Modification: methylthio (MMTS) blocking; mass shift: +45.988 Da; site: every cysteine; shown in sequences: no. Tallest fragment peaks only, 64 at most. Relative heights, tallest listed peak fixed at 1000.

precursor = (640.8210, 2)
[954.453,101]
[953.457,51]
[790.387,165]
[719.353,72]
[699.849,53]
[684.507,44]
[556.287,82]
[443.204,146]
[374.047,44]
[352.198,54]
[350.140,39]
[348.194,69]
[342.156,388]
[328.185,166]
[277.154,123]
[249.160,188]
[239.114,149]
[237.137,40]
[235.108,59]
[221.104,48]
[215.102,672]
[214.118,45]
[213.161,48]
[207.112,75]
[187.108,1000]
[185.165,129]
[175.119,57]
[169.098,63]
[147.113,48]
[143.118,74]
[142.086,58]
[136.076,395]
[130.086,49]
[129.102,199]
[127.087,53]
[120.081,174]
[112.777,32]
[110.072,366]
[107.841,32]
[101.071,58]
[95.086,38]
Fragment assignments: y2 +HW at 342.156, y3 +T at 443.204, y4 +I at 556.287, y5 +Y at 719.353, y6 +A at 790.387, y7 +Y at 953.457, b2 +DV at 215.102, b3 +L at 328.185, a2 at 187.108, internal VL-28 at 185.165, internal YA-28 at 207.112, internal VL at 213.161, internal TH-18 at 221.104, internal YA at 235.108, internal TH at 239.114, internal LY-28 at 249.160, internal LY at 277.154, internal LYA at 348.194, internal ITH at 352.198, H immonium at 110.072, Y immonium at 136.076
Putative peptide: DVLYAYITHW
How sure: confident
Could also be: none in contention
PTMs: none
Chemical formula: C63H85N13O16
Mass error: +2.9 ppm
Explained intensity: 77%
Cleavages seen: 7 of 9
Protein's organism: Diaphorina citri
Order taken from the database: D1-V2, H9-W10

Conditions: The sample analysed here came from Diaphorina citri. Digested with trypsin. The instrument in this experiment was Q Exactive.